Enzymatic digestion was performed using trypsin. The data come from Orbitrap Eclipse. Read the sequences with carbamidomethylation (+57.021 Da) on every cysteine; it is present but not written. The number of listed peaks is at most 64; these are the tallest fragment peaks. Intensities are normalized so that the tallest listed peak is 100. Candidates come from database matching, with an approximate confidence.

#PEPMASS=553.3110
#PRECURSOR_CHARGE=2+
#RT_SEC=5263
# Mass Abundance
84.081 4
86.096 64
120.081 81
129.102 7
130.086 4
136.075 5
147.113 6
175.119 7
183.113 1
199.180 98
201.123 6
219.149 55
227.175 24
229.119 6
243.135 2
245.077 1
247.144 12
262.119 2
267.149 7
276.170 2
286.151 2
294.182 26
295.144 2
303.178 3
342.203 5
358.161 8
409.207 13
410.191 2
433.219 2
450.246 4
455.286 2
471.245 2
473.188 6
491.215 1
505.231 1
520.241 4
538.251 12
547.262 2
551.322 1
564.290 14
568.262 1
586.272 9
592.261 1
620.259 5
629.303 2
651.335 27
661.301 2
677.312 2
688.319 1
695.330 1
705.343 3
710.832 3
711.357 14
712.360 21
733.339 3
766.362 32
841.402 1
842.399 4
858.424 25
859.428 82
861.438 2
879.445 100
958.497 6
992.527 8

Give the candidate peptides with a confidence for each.
LILDIEDFK
Assignment confidence: very strong, 99%

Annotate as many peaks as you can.
imm(K-NH3) = 84.081; imm(L/I) = 86.096; imm(F) = 120.081; y(1)-H2O = 129.102; y(1)-NH3 = 130.086; y(1) = 147.113; a(2) = 199.180; LD-CO internal = 201.123; b(2) = 227.175; LD internal = 229.119; IE internal = 243.135; ED internal = 245.077; y(2)-H2O = 276.170; y(2) = 294.182; ILD internal = 342.203; DIE internal = 358.161; y(3) = 409.207; b(4) = 455.286; LDIE internal = 471.245; DIED internal = 473.188; IEDF internal = 505.231; y(4)-H2O = 520.241; y(4) = 538.251; y(5) = 651.335; y(6) = 766.362; y(7)-H2O = 861.438; y(7) = 879.445; y(8) = 992.527
Further peaks fit a co-eluting peptide: FVFFNFQR (2+, m/z 552.79): y(1) = 175.119; b(2) = 247.144; y(2) = 303.178; y(3) = 450.246; y(4) = 564.290; y(5) = 711.357; y(6) = 858.424